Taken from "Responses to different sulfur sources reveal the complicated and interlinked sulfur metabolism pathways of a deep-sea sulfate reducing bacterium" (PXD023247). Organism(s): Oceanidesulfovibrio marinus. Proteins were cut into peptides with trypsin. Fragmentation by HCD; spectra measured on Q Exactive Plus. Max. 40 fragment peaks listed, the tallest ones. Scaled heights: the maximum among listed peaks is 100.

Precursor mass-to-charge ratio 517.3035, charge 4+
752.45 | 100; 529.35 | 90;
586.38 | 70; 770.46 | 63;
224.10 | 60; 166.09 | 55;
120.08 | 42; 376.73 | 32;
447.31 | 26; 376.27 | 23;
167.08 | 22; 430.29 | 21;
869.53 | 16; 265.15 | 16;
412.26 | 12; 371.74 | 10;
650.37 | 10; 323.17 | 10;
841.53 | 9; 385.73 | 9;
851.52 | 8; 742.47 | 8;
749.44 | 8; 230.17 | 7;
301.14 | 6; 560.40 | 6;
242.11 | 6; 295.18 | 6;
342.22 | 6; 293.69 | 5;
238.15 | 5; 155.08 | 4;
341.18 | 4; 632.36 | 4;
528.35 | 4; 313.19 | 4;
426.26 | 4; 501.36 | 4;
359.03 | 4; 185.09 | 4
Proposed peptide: [TMT6plex]-LYGSVTANDIATAIAK[TMT6plex] [probable]
Modifications: a TMT 6/10/11-plex tag on the N-terminus and a TMT 6/10/11-plex tag on K16
Molecular formula: C87[13C]8H158N20[15N]2O28
Calculated monoisotopic mass: 2065.1825 Da
Mass error: +1.2 ppm
Intensity explained: 13%
Measured neutral mass: 2065.185 Da
Order not fixed by the main ion series: L1-S4, T6-A13
Fragment assignments:
752.45 | 100 "?"; 529.35 | 90 "?";
586.38 | 70 "?"; 770.46 | 63 "?";
224.10 | 60 "?"; 166.09 | 55 "?";
120.08 | 42 "?"; 376.73 | 32 "?";
447.31 | 26 "y2"; 376.27 | 23 "y1";
167.08 | 22 "?"; 430.29 | 21 "y2-17";
869.53 | 16 "?"; 265.15 | 16 "?";
412.26 | 12 "?"; 371.74 | 10 "?";
650.37 | 10 "b4"; 323.17 | 10 "?";
841.53 | 9 "?"; 385.73 | 9 "?";
851.52 | 8 "?"; 742.47 | 8 "?";
749.44 | 8 "b5"; 230.17 | 7 "cleaved tag";
301.14 | 6 "?"; 560.40 | 6 "y3";
242.11 | 6 "?"; 295.18 | 6 "?";
342.22 | 6 "?"; 293.69 | 5 "?";
238.15 | 5 "?"; 155.08 | 4 "?";
341.18 | 4 "?"; 632.36 | 4 "b4-18";
528.35 | 4 "?"; 313.19 | 4 "?";
426.26 | 4 "?"; 501.36 | 4 "?";
359.03 | 4 "?"; 185.09 | 4 "?"